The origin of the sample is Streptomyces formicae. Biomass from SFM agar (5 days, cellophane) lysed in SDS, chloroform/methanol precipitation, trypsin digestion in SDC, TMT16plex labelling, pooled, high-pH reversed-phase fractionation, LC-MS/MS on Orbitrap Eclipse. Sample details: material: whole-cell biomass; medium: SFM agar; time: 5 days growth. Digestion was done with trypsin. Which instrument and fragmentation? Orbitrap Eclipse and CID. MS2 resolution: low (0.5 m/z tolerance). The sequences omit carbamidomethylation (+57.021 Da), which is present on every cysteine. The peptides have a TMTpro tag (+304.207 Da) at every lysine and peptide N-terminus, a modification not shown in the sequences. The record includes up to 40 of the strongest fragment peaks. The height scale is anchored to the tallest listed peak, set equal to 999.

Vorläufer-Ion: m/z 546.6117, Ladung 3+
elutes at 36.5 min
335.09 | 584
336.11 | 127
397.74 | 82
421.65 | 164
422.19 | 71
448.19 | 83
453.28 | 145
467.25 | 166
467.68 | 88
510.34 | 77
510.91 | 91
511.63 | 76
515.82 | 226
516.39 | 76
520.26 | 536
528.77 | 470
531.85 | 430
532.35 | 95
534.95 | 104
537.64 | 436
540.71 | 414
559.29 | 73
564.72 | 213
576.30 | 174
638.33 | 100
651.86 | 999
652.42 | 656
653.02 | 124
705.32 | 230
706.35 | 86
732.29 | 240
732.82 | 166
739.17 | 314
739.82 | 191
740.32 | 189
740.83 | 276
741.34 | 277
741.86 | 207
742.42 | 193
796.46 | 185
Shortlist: {"AYVTGHEQGTDR": "confident, 99%"}
Modifications: only the fixed ones; Calculated mass: 1636.8130 Da; Precursor error: +0.2 ppm; Cleavages seen: 6 of 11; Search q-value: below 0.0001; Observed mass: 1636.813 Da
Peaks accounted for:
| m/z | ion |
|---|---|
| 448.19 | y4 |
| 576.30 | y5 |
| 705.32 | y6 |
| 638.33 | b3 |
| 796.46 | b5 |
| 467.25 | b6²⁺ |
| 531.85 | b7²⁺ |
| 732.29 | b11²⁺ |
| 559.29 | y5-NH3 |
| 421.65 | y7²⁺ or y11³⁺ |
| 540.71 | precursor-H2O³⁺ |
| 706.35 | y6 13C |